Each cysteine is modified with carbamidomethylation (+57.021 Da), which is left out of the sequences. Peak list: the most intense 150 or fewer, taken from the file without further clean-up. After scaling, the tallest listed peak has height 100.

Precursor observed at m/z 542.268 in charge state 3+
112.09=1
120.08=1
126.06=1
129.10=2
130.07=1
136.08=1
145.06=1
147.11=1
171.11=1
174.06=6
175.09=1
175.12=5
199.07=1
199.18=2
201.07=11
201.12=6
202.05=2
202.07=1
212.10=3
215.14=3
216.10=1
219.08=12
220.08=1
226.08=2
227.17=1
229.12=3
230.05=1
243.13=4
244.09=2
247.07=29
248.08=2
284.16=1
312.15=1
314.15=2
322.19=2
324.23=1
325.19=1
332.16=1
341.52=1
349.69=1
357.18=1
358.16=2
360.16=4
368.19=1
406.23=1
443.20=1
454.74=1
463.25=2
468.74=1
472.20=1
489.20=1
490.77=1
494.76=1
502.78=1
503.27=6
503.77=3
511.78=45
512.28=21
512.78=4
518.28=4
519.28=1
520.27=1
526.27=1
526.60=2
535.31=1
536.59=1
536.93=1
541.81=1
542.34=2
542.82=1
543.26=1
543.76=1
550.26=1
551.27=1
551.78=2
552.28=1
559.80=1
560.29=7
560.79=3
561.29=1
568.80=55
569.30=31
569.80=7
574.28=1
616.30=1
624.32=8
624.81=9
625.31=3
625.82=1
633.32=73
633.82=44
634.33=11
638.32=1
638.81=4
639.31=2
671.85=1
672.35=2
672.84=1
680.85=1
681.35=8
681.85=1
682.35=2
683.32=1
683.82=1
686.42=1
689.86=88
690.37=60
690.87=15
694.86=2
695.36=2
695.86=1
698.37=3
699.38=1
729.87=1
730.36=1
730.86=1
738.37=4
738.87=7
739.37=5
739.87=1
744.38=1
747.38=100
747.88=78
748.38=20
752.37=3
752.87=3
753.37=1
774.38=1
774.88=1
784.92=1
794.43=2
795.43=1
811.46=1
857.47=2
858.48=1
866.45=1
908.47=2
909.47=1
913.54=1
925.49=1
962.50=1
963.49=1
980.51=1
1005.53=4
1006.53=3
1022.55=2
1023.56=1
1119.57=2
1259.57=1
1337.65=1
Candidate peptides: {"MDIENPNLYGRFR": "99%"}
Backbone bonds with an ion: 11 of 12
Observed mass: 1623.782 Da
Peak assignments: 175.12 -> y1, 322.19 -> y2, 535.31 -> y4, 698.37 -> y5, 349.69 -> y5^2, 811.46 -> y6, 406.23 -> y6^2, 925.49 -> y7, 463.25 -> y7^2, 1022.55 -> y8, 511.78 -> y8^2, 568.80 -> y9^2, 633.32 -> y10^2, 689.86 -> y11^2, 747.38 -> y12^2, 247.07 -> b2, 360.16 -> b3, 489.20 -> b4, 518.28 -> y4-NH3, 681.35 -> y5-NH3, 794.43 -> y6-NH3, 908.47 -> y7-NH3, 454.74 -> y7-NH3^2, 1005.53 -> y8-NH3, 503.27 -> y8-NH3^2, 1119.57 -> y9-NH3, 560.29 -> y9-NH3^2, 624.32 -> y10-H2O^2, 624.81 -> y10-NH3^2, 680.85 -> y11-H2O^2, 738.37 -> y12-H2O^2, 738.87 -> y12-NH3^2, 219.08 -> a2, 332.16 -> a3, 536.59 -> precursor-NH3^3, 201.12 -> internal DI-CO, 212.10 -> internal NP, 215.14 -> internal IE-CO, 216.10 -> internal EN-CO, 226.08 -> internal EN-H2O, 229.12 -> internal DI, 243.13 -> internal IE, 244.09 -> internal EN, 325.19 -> internal PNL, 357.18 -> internal IEN, 358.16 -> internal DIE, 472.20 -> internal DIEN, 112.09 -> imm R-NH3, 120.08 -> imm F, 136.08 -> imm Y, 220.08 -> a2 iso1, 248.08 -> b2 iso1, 503.77 -> y8-NH3^2 iso1, 512.28 -> y8^2 iso1, 512.78 -> y8^2 iso2, 519.28 -> y4-NH3 iso1, 536.93 -> precursor-NH3^3 iso1, 560.79 -> y9-NH3^2 iso1, 561.29 -> y9-NH3^2 iso2, 569.30 -> y9^2 iso1, 569.80 -> y9^2 iso2, 625.31 -> y10-NH3^2 iso1, 625.82 -> y10-NH3^2 iso2, 633.82 -> y10^2 iso1, 634.33 -> y10^2 iso2, 682.35 -> y5-NH3 iso1, 690.37 -> y11^2 iso1, 690.87 -> y11^2 iso2, 699.38 -> y5 iso1, 739.37 -> y12-NH3^2 iso1, 739.87 -> y12-NH3^2 iso2, 747.88 -> y12^2 iso1, 748.38 -> y12^2 iso2, 795.43 -> y6-NH3 iso1, 909.47 -> y7-NH3 iso1, 1006.53 -> y8-NH3 iso1

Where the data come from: Experimental condition: run type: standard. Fragmentation mode: HCD. No biological sample was used; the peptides were synthesised.